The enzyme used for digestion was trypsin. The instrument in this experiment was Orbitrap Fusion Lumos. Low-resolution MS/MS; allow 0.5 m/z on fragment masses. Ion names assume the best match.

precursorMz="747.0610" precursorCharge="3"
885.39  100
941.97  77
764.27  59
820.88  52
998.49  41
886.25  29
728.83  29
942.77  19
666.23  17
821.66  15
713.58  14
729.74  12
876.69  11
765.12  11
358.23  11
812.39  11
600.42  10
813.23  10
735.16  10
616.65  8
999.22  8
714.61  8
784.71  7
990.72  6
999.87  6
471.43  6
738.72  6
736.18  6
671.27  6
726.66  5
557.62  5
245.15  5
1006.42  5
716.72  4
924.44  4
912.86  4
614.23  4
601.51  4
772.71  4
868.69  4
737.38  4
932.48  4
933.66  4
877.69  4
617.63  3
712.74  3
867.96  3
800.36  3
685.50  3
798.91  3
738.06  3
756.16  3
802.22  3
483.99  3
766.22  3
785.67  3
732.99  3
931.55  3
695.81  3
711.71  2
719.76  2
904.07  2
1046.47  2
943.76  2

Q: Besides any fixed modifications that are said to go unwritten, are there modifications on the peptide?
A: None.

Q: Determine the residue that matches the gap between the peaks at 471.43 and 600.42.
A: Measured gap 128.99 versus residue mass 129.04: a match to glutamate (E).

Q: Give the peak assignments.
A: {"y6": 616.65, "y10++": 557.62, "y11++": 614.23, "y13++": 728.83, "y14++": 764.27, "y15++": 820.88, "y16++": 885.39, "y17++": 941.97, "y18++": 998.49, "b2": 245.15, "b3": 358.23, "b4": 471.43, "b5": 600.42, "b6": 713.58, "b7": 784.71, "b16++": 912.86, "b18++": 990.72, "b5 13C": 601.51, "y6 13C": 617.63, "b6 13C": 714.61, "b7 13C": 785.67}

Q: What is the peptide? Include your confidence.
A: DELLEIANDLFHNVEAGVLK - 99%

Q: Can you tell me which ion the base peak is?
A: m/z 885.39 is y16++: the last 16 residues (EIANDLFHNVEAGVLK), charge 2+.

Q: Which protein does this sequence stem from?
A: Probable quinone oxidoreductase (SELMODRAFT_110768, D8S843), residues 271 to 290 (other genes whose proteins hold it: 1).

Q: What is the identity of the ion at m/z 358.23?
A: The annotation at m/z 358.23 is b3, which stands for the first 3 residues (DEL), charge 1+.

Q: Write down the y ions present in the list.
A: y6, y10, y11, y13, y14, y15, y16, y17 and y18.